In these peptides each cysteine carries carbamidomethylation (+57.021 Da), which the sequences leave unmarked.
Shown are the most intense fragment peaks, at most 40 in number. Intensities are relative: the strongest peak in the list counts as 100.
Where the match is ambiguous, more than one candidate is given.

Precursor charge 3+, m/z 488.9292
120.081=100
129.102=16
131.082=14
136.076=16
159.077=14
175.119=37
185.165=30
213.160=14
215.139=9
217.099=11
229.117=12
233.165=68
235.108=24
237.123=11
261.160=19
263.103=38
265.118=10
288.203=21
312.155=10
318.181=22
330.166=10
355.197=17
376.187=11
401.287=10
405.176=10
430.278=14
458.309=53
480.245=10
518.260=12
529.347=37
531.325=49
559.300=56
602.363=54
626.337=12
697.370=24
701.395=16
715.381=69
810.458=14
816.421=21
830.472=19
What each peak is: y1 (175.119); y2 (288.203); y3 (401.287); y4 (458.309); y5 (529.347); y7 (701.395); y8 (816.421); b2 (159.077); b4-H2O (355.197); b5-H2O (518.260); a2 (131.082); imm Y (136.076)
Interpretation: SAITYIDGDAGILR - 0.99
PTMs: none; Elemental formula: C64H105N17O22; Theoretical neutral mass: 1463.7620 Da; Precursor error: +2.6 ppm; Intensity explained: 26%; Bond coverage: 8 of 13; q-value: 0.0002; From protein: Citrate synthase (gltA, Q0RUE9); Taxon: Frankia alni

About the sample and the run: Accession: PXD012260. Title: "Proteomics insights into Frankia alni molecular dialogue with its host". The biological material was derived from Frankia alni ACN14a. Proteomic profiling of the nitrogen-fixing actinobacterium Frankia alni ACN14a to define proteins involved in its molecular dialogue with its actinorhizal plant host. Sample details: strain: ACN14a. The enzyme used for digestion was trypsin. Acquisition instrument: Q Exactive.